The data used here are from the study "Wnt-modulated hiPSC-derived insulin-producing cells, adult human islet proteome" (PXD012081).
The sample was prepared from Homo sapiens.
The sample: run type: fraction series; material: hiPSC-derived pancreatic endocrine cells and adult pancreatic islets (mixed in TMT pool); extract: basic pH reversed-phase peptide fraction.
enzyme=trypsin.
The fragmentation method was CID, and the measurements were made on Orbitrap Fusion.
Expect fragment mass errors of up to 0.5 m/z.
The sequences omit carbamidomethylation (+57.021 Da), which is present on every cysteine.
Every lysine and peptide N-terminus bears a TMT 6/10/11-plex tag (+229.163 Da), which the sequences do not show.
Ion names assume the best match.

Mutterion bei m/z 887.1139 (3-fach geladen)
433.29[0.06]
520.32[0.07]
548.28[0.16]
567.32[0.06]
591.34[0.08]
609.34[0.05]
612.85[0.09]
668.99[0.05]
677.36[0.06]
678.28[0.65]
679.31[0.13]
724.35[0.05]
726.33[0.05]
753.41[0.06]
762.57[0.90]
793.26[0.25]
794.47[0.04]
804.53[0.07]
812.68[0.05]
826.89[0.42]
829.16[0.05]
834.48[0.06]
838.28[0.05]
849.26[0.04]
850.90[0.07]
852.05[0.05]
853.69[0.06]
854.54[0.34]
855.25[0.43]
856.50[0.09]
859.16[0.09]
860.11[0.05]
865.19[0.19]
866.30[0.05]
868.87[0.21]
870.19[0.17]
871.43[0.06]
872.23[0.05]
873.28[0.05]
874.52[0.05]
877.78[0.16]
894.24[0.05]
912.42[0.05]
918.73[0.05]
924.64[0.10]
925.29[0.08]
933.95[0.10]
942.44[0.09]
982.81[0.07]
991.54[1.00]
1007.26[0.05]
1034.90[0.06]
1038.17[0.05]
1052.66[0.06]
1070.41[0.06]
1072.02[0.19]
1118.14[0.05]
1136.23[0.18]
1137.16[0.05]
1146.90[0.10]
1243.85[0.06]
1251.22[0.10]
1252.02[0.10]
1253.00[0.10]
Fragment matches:
  433.29 y2
  520.32 y3
  548.28 b7^2
  567.32 b3
  591.34 y4
  612.85 b8^2 or y15^3
  678.28 y5
  679.31 y5 M+1
  762.57 b11^2
  793.26 y6
  826.89 b12^2
  894.24 y7
  933.95 b14^2
  991.54 b15^2
  1034.90 b16^2
  1070.41 b17^2
  1136.23 y9
  1137.16 y9 M+1
  1146.90 y19^2
Proposed sequence: HAEQERDELADEITN[Deamidated]SASGK
Est. probability: 0.98
PTMs: deamidation on N15 | Molecular formula: C104[13C]8H181N29[15N]2O43 | Theoretical neutral mass: 2658.3139 Da | Precursor error: +2.3 ppm | Share of listed intensity explained: 52% | Cleavages seen: 11 of 19 | Observed mass: 2658.320 Da | Residues the ladder does not order: A2-E3, Q4-D7, E8-D11, G19-K20